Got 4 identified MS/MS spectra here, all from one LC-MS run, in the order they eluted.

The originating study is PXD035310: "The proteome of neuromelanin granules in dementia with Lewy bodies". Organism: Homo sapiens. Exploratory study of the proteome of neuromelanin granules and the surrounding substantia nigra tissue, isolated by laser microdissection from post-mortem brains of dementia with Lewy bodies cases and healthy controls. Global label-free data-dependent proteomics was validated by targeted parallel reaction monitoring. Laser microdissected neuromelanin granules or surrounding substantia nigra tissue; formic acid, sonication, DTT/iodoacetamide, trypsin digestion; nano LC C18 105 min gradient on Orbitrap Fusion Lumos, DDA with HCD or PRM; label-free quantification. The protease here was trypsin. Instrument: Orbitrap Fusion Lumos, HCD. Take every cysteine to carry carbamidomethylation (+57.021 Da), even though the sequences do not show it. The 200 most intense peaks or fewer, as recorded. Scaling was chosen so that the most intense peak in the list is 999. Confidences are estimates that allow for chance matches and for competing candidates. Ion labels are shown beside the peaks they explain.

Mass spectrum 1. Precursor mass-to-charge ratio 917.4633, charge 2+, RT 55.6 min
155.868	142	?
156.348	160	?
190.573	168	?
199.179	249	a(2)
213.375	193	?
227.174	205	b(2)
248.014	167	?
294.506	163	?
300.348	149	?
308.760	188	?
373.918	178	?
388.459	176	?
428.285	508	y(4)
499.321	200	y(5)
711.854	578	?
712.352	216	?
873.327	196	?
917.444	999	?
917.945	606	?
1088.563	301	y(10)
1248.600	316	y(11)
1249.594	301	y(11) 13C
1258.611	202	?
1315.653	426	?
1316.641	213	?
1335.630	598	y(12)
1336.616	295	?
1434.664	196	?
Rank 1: IISNASCTTNCLAPLAK [90%]
From protein: Glyceraldehyde-3-phosphate dehydrogenase (GAPDH, P04406)
Species: Homo sapiens

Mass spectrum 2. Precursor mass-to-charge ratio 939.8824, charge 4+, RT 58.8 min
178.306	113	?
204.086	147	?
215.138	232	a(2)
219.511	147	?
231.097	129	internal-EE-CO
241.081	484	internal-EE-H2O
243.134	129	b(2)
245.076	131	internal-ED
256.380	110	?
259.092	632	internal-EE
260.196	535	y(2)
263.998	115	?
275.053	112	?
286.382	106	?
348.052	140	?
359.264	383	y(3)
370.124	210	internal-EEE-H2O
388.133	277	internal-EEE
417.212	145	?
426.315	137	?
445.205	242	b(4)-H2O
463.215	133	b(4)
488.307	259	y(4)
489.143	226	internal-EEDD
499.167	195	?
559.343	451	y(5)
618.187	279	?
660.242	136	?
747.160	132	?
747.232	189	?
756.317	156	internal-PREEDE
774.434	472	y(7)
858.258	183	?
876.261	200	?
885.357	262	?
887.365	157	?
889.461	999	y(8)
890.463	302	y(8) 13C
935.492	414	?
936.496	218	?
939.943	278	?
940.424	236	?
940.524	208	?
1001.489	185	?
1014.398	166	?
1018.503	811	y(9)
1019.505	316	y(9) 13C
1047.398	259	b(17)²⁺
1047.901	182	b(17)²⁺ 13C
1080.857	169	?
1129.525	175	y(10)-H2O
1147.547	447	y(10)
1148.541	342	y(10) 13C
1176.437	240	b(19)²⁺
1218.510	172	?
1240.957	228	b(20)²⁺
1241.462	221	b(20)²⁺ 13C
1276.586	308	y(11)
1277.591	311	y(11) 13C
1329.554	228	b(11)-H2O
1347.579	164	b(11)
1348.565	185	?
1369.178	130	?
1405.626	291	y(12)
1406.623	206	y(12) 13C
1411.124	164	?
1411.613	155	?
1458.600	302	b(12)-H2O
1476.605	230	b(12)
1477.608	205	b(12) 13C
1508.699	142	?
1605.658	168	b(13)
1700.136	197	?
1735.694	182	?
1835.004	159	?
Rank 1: ELGYPREEDEEEEEDDEEEEEEEDSQAEVLK [99%]
From protein: Protein phosphatase 1 regulatory subunit 1B (PPP1R1B, Q9UD71)
Species: Homo sapiens

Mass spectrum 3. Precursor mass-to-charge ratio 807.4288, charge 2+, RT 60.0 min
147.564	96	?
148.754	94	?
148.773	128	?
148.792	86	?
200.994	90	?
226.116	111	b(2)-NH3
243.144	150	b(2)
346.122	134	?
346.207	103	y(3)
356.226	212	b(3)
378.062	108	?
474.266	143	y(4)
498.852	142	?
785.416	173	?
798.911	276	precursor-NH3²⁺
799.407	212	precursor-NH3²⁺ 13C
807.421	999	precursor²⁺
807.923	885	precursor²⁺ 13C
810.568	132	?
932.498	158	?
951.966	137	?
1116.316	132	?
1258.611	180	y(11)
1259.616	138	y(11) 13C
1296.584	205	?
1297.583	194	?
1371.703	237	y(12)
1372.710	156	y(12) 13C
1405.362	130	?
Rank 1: NKLNDLEEALQQAK [90%]
From protein: Keratin, type II cytoskeletal 2 epidermal (KRT2, P35908)
Species: Homo sapiens

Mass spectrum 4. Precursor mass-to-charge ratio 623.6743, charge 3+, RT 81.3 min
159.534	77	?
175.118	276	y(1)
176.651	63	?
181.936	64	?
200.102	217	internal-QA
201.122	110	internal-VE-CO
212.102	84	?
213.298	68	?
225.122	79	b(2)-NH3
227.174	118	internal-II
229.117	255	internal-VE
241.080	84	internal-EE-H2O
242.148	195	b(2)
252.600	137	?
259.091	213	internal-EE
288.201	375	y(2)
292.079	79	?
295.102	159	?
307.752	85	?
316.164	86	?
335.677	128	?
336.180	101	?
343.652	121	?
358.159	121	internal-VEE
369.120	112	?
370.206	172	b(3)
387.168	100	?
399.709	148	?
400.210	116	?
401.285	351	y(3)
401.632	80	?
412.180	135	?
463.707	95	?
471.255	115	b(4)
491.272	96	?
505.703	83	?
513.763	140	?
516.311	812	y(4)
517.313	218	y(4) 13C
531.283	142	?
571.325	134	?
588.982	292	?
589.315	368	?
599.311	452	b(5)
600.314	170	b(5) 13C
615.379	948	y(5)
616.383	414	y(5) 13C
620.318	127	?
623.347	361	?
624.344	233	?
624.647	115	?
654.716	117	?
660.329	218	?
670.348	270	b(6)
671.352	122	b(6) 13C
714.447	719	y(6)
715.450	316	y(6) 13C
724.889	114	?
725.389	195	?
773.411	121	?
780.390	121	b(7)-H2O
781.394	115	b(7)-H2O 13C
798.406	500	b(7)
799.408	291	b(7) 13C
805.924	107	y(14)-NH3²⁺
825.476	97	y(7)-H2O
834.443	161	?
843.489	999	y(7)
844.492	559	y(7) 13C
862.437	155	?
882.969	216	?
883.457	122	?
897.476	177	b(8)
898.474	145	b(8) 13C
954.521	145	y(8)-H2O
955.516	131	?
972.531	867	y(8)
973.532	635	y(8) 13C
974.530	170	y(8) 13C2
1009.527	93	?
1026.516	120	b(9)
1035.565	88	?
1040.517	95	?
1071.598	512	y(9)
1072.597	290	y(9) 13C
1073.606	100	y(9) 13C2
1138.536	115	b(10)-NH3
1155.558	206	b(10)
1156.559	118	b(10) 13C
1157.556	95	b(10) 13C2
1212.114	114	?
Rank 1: LQQTQAQVEEVVDIIR [99%]
From protein: Vesicle-associated membrane protein 1 (VAMP1, P23763)
Species: Homo sapiens